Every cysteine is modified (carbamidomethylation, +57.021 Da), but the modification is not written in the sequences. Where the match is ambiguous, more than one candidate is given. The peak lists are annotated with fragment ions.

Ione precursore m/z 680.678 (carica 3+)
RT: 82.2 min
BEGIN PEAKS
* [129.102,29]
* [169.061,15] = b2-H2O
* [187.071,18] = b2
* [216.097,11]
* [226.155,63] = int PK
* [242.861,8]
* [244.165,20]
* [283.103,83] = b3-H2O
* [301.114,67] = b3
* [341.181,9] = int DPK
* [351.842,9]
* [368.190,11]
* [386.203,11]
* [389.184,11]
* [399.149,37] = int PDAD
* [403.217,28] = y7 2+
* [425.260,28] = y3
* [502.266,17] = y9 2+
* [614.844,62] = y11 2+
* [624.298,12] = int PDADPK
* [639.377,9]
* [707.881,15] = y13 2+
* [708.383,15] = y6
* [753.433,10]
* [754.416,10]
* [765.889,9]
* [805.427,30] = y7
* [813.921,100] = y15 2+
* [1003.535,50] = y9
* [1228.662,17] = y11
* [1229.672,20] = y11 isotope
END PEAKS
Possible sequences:
1) EGNLPDADPKPTPPADHLR: firm, 99%
PTMs: none | Explained intensity: 82% | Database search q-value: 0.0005 | Protein: L-ascorbate peroxidase (LOC112285230, A9U1S4) | Location: 216-234 | Species: Physcomitrium patens | Order taken from the database: E1-G2, P5-D6, A7-D8, P9-K10, P11-T12, P14-D16, H17-R19

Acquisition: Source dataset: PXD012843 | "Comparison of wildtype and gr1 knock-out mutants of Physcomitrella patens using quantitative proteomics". The specimen is from Physcomitrium patens. Conditions of this sample: material: protonema; treatment: high light; time: 1 h; mixed genotypes: wild type background (plastid roGFP2 sensor line) and gr1 knockout. Proteins were subjected to digestion with trypsin. Acquisition details: instrument Q Exactive, fragmentation HCD.